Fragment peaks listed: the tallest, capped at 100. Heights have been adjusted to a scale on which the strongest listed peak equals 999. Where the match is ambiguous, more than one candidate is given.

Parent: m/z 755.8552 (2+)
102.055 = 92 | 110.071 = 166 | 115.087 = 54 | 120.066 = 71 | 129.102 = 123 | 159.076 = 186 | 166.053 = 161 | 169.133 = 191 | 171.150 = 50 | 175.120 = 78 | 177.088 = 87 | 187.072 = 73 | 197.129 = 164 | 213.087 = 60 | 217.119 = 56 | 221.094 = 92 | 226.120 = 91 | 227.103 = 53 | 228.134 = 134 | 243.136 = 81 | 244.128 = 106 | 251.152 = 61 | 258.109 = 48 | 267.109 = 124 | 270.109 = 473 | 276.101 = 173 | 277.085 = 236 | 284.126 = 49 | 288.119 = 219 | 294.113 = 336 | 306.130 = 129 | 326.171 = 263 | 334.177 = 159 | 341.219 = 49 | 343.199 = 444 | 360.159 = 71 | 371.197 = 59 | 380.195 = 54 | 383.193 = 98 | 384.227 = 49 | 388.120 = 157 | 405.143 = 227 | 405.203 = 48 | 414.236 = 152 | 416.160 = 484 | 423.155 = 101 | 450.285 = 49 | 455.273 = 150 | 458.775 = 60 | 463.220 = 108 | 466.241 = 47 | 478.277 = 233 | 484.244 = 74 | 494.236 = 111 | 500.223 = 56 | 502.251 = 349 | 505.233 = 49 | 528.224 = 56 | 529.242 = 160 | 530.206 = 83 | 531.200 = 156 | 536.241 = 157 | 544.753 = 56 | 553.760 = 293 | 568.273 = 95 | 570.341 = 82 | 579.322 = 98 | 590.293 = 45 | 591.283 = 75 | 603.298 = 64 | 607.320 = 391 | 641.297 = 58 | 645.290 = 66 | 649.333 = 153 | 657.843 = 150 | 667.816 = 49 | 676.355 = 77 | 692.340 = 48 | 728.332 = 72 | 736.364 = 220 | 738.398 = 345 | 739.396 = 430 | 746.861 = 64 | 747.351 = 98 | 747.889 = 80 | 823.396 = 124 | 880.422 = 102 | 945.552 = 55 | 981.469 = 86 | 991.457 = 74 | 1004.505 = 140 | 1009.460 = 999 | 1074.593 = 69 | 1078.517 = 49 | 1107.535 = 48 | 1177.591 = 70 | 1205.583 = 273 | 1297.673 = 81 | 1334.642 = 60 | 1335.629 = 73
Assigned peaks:
y1 120.066
y2 177.088
y3 306.130
y4 405.203
y5 502.251
b2 228.134
b4 494.236
b5 607.320
b6 736.364
b7 823.396
b8 880.422
b9 1009.460
b9 2+ 505.233
b10 2+ 553.760
b11 1205.583
b11 2+ 603.298
b12 2+ 667.816
y1-H2O 102.055
y2-H2O 159.076
y3-H2O 288.119
y5-H2O 484.244
b5-NH3 590.293
b9-H2O 991.457
b10-H2O 2+ 544.753
a4 466.241
a5 579.322
a9 981.469
a11 1177.591
int(GEP) 284.126
int(EPV) 326.171
int(EHL) 380.195
int(GEPV) 383.193
immonium H 110.071
Call: LNEHLESGEPVEGT
Confidence: 99%
Modifications: none
From protein: 4-hydroxy-3-methylbut-2-enyl diphosphate reductase (ispH, A0A1M6HHQ0)
Location: 425-438
Observed mass: 1509.696 Da
Termini: one end was not made by the enzyme
Stretches of unproven order: L1-N2, E3-H4

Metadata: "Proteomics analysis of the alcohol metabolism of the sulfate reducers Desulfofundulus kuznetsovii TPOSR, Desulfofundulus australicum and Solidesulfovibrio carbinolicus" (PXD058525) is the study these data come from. Conditions of this sample: organism: Desulfofundulus kuznetsovii; strain: TPOSR; material: cells; genotype: wild type; treatment: electron donor: lactate (control); dose: 20 mM; time: mid-exponential phase; setting: 55 °C. Digestion of the proteins employed trypsin. Tandem mass spectra were obtained on Orbitrap Exploris 480 by means of HCD fragmentation.